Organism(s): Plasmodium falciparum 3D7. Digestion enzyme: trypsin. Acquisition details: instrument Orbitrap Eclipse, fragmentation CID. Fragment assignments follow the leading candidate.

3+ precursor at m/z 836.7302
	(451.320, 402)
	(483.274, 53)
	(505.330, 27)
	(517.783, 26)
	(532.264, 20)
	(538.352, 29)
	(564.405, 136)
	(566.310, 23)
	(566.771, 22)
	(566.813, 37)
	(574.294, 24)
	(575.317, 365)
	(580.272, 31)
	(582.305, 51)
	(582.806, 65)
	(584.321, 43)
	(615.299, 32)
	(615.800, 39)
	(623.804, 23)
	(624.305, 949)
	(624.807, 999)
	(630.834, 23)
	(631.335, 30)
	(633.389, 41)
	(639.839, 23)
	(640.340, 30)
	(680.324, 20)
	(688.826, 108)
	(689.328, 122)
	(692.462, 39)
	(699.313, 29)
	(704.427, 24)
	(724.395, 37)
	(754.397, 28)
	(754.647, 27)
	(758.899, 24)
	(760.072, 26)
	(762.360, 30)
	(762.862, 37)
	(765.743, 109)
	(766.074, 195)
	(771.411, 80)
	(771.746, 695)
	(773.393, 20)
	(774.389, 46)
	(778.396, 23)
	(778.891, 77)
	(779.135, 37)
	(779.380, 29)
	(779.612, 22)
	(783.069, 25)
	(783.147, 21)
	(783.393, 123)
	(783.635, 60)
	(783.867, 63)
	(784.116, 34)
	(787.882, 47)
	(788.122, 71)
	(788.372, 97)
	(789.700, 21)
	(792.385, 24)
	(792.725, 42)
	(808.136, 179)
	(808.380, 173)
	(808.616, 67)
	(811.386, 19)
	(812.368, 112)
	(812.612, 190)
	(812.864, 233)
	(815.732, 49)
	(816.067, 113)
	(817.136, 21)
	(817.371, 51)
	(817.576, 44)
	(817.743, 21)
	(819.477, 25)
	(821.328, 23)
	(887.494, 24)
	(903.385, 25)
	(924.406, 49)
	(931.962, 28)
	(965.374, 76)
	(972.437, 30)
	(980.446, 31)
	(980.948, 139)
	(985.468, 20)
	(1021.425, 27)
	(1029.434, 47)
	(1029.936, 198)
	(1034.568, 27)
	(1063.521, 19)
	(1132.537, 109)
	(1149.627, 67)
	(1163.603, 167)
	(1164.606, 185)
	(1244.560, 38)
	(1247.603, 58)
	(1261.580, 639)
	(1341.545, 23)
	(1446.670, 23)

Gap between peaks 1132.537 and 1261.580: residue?
The step is 129.043; glutamate (E) has residue mass 129.043 and matches it.

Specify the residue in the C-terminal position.
Residue: lysine (K).

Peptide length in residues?
The peptide is 16 residues long.

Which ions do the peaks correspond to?
451.320 (y1), 483.274 (y6-H3PO4 2+), 505.330 (b2), 532.264 (y6 2+), 564.405 (y2), 566.771 (y7-H2O 2+), 575.317 (y8-H3PO4 2+), 615.299 (y8-H2O 2+), 615.800 (y8-H2O 2+ M+1), 624.305 (y8 2+), 624.807 (y8 2+ M+1), 633.389 (b3), 639.839 (y9-H3PO4 2+), 640.340 (y9-H3PO4 2+ M+1), 688.826 (y9 2+), 689.328 (y9 2+ M+1), 692.462 (y3), 704.427 (b4), 762.360 (y10 2+), 762.862 (y10 2+ M+1), 887.494 (b6-H3PO4), 985.468 (b6), 1034.568 (b7-H3PO4), 1063.521 (y6), 1132.537 (b7), 1149.627 (y8-H3PO4), 1163.603 (b8-H3PO4), 1164.606 (b8-H3PO4 M+1), 1244.560 (b8-NH3), 1247.603 (y8), 1261.580 (b8)

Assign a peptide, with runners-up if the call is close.
  [TMTpro]-SIQAS[Phospho]NFEPSGS[Phospho]M[Oxidation]QLK[TMTpro] 99%

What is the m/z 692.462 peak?
The identity of the m/z 692.462 peak is y3: the last 3 residues (QLK), charge 1+.

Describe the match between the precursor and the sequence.
Calculated m/z 836.7295 implies an error of +0.9 ppm.

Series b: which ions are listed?
b2, b3, b4, b6, b7 and b8.

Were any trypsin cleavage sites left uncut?
Zero missed sites.